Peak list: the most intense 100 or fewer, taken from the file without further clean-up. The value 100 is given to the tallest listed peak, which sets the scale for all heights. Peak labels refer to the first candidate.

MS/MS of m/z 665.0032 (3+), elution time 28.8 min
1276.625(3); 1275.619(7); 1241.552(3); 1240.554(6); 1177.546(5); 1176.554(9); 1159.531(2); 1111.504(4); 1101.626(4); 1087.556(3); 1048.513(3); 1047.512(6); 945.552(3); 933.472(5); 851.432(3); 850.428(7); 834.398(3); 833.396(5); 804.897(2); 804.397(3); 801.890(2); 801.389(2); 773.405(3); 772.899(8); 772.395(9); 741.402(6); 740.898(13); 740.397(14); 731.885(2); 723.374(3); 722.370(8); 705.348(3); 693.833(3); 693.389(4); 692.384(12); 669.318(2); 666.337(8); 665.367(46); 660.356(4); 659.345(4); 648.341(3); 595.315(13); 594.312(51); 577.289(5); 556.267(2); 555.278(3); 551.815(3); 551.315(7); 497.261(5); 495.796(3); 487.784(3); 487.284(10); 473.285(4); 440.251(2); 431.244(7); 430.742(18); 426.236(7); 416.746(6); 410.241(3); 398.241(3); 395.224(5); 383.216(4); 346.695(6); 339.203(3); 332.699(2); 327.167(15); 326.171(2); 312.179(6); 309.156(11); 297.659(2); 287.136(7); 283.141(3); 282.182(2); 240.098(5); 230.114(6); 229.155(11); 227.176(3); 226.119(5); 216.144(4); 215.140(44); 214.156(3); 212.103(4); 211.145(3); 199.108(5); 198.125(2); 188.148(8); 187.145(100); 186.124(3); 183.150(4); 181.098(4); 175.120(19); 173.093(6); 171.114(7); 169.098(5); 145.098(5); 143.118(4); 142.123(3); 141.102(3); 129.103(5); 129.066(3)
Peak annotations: 175.120 = y1; 312.179 = y2; 383.216 = y3; 497.261 = y4; 594.312 = y5; 297.659 = y5^2; 722.370 = y6; 850.428 = y7; 1111.504 = y9; 1240.554 = y10; 833.396 = y14^2; 215.140 = b2; 577.289 = y5-NH3; 705.348 = y6-NH3; 933.472 = y8-CH4SO; 1047.512 = y9-CH4SO; 1176.554 = y10-CH4SO; 1275.619 = y11-CH4SO; 801.389 = y14-CH4SO^2; 187.145 = a2; 171.114 = int. PT-CO; 181.098 = int. PT-H2O; 183.150 = int. LP-CO; 198.125 = int. QP-CO; 199.108 = int. PT; 211.145 = int. LP; 212.103 = int. PN; 226.119 = int. QP; 227.176 = int. IL; 230.114 = int. TQ; 283.141 = int. PNA; 309.156 = int. PTQ-H2O; 327.167 = int. PTQ; 426.236 = int. PTQV; 440.251 = int. LPTQ; 555.278 = int. PTQVE; 669.318 = int. PTQVEN; 188.148 = a2 isotope; 216.144 = b2 isotope; 595.315 = y5 isotope; 723.374 = y6 isotope; 801.890 = y14-CH4SO^2 isotope; 851.432 = y7 isotope; 1048.513 = y9-CH4SO isotope; 1241.552 = y10 isotope; 1276.625 = y11-CH4SO isotope
Peptide matches:
1. TILPTQVENM[Oxidation]QQPNAHR | 99%
Mods: oxidation on M10 | Chemical formula: C83H137N27O28S | Cleavages seen: 11 of 16 | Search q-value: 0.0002 | Precursor neutral mass: 1991.988 Da

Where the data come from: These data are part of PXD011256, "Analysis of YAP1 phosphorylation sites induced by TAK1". Origin (species): Homo sapiens. Experimental condition: strain: HEK293T; material: cells; genotype: Flag-YAP with HA-TAK1 kinase-dead overexpression; extract: anti-Flag immunoprecipitate (YAP). The digesting enzyme was trypsin. Fragmentation by HCD; spectra measured on LTQ Orbitrap Elite.